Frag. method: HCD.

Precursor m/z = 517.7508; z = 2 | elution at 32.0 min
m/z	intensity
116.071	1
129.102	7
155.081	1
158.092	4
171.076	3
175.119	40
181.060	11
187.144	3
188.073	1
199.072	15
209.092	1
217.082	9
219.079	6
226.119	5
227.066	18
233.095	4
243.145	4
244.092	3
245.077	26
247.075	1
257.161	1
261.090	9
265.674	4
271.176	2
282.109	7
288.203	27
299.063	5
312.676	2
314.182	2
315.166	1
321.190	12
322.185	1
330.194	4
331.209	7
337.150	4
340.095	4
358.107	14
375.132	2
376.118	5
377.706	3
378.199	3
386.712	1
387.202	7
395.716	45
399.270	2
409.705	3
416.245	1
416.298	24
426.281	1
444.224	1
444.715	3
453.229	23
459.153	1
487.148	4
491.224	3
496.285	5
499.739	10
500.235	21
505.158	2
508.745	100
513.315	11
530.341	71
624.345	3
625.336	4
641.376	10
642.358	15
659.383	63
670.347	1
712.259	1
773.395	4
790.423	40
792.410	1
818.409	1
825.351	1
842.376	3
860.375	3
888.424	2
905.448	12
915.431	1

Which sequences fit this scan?
EDMENKIR
Confidence in the match: 0.99

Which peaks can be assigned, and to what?
175.119 (y1); 288.203 (y2); 416.298 (y3); 530.341 (y4); 265.674 (y4 2+); 659.383 (y5); 330.194 (y5 2+); 790.423 (y6); 395.716 (y6 2+); 905.448 (y7); 453.229 (y7 2+); 245.077 (b2); 376.118 (b3); 505.158 (b4); 860.375 (b7); 158.092 (y1-NH3); 271.176 (y2-NH3); 399.270 (y3-NH3); 513.315 (y4-NH3); 257.161 (y4-NH3 2+); 641.376 (y5-H2O); 642.358 (y5-NH3); 321.190 (y5-H2O 2+); 773.395 (y6-NH3); 386.712 (y6-H2O 2+); 387.202 (y6-NH3 2+); 888.424 (y7-NH3); 444.224 (y7-H2O 2+); 444.715 (y7-NH3 2+); 227.066 (b2-H2O); 358.107 (b3-H2O); 487.148 (b4-H2O); 842.376 (b7-H2O); 217.082 (a2); 508.745 (p-H2O 2+); 219.079 (internal DM-CO); 233.095 (internal ME-CO); 243.145 (internal NK); 244.092 (internal EN); 247.075 (internal DM); 261.090 (internal ME); 375.132 (internal MEN)

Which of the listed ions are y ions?
y1, y2, y3, y4, y5, y6 and y7.